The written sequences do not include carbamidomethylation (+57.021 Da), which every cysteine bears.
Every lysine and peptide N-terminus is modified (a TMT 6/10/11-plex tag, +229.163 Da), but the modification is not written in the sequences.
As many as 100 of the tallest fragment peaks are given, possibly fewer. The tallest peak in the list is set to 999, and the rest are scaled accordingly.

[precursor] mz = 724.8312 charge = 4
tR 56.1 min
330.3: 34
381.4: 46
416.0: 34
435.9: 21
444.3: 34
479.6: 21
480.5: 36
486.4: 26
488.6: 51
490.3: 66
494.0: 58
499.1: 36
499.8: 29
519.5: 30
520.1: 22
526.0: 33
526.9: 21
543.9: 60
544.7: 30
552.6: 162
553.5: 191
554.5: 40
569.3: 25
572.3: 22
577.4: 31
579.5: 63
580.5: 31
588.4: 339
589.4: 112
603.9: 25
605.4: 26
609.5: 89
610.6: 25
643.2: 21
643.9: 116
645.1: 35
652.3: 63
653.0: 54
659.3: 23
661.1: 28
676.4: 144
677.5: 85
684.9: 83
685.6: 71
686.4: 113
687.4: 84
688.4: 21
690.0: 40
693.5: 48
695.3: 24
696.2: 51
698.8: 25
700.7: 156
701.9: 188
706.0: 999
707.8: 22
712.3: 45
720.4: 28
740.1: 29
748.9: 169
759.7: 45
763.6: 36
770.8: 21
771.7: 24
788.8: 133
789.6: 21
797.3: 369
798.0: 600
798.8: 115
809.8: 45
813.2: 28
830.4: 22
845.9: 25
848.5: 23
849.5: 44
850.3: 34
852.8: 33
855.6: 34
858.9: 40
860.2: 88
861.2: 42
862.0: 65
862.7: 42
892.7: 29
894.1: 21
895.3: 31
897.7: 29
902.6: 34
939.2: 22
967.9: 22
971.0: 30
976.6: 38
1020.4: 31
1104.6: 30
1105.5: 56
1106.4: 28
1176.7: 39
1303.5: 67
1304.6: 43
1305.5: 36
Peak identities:
490.3 y2
552.6 b9++
577.4 y3
588.4 b10++
684.9 y10++
748.9 y11++
788.8 y12-NH3++ or y12-H2O++
797.3 y12++
830.4 y6-H3PO4
860.2 b7
861.2 b7 iso1
1303.5 b11
1304.6 b11 iso1
Top candidate: DGGGENTDEAQPQPQSQS(ph)PSSNK, probability 70% or DGGGENTDEAQPQPQS(ph)QSPSSNK, probability 25%
Same sequence; the site is what is uncertain.
Neutral mass: 2895.296 Da

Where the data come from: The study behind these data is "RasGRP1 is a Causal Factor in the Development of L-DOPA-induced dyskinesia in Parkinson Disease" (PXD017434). Species of origin: Mus musculus. Conditions of this sample: material: striatum; treatment: L-DOPA; extract: phosphopeptide enrichment (Fe-NTA). Enzyme used for proteolysis: trypsin. Instrument: Orbitrap Fusion; fragmentation: CID. Fragments were measured at unit resolution, so match them within 0.5 m/z.